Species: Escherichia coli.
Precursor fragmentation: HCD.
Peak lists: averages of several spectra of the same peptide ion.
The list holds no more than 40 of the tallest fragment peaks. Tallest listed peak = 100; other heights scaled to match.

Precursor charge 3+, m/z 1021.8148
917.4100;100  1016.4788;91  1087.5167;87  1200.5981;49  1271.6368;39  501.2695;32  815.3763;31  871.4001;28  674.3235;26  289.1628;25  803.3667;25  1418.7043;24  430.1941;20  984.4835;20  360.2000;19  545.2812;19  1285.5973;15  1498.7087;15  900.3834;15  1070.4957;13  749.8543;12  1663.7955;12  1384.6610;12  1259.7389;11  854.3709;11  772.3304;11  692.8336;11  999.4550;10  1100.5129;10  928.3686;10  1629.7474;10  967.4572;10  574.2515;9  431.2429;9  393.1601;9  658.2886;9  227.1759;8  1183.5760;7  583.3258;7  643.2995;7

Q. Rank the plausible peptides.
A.
1. LSNDPMNVIDWVNM(ox)FALAVNEENAAGGR: 99%

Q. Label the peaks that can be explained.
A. 917.4100 y9, 1016.4788 y10, 1087.5167 y11, 1200.5981 y12, 1271.6368 y13, 871.4001 b8, 674.3235 y7, 289.1628 y3, 803.3667 y8, 1418.7043 y14, 430.1941 b4, 984.4835 b9, 360.2000 y4, 545.2812 y6, 1285.5973 b11, 1498.7087 b13, 900.3834 y9-17, 1070.4957 y11-17, 1384.6610 b12, 854.3709 b8-17, 772.3304 b7, 999.4550 y10-17, 967.4572 b9-17, 658.2886 b6, 1183.5760 y12-17

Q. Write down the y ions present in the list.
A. y3, y4, y6, y7, y8, y9, y10, y11, y12, y13 and y14.

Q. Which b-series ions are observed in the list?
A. b4, b6, b7, b8, b9, b11, b12 and b13.

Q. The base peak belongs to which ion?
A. The peak at m/z 917.4100 is y9: the last 9 residues (NEENAAGGR), charge 1+.

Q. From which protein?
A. L-serine dehydratase 1 (sdaA, P16095), residues 253 to 280.